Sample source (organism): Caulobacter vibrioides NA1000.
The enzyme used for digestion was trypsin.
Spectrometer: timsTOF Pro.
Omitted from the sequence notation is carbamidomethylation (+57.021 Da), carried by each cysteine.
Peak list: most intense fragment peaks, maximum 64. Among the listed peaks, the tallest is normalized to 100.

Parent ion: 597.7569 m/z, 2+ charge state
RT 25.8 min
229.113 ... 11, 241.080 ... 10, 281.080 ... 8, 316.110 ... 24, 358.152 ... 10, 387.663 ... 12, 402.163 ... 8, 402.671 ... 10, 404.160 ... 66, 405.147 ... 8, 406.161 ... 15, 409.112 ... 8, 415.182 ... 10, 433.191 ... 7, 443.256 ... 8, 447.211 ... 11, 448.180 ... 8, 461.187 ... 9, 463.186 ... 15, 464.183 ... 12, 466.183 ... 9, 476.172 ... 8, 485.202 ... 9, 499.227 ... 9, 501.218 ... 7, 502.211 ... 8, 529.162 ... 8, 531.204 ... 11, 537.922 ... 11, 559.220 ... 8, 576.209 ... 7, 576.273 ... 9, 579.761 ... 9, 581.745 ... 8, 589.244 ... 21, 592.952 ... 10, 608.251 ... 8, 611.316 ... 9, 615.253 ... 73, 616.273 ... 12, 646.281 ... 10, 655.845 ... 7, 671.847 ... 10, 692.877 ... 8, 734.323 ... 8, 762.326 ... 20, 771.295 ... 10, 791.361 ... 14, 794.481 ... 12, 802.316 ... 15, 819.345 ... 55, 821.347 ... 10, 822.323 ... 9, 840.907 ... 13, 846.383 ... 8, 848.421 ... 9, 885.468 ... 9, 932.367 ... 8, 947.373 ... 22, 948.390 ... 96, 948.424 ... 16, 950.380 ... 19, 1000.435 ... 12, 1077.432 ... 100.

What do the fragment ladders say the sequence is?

The precursor, m/z 597.7569 with charge state 2+, has neutral mass 1193.499 Da.

From the N-terminus, the b series, with one proton (1.007) as its origin:
b(n) 404.160: +403.153 = a gap (residues unknown)
b(n) 501.218: +97.058 = P
b(n) 615.253: +114.035 = N
b(n) 762.326: +147.073 = F
b(n) 819.345: +57.019 = G
b(n) 948.390: +129.045 = E
b(n) 1077.432: +129.042 = E
From the final b ion to the full peptide (MH+, water subtracted): 99.06 = V

Putting the steps together: [403.153 Da]PNFGEEV. This is not a full sequence.

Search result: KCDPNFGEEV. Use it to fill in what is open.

Gap 403.153 -> KC(cam)D (403.153)
Calculated mass 1193.502 Da; observed 1193.499 Da.

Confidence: 99%
Assignments: 404.160 b3, 415.182 y4-H2O, 433.191 y4, 448.180 NFGE internal, 463.186 FGEE internal, 466.183 b8-NH3²⁺, 501.218 b4, 589.244 precursor-NH3²⁺, 615.253 b5, 762.326 b6, 791.361 y7, 802.316 b7-NH3, 819.345 b7, 948.390 b8, 1077.432 b9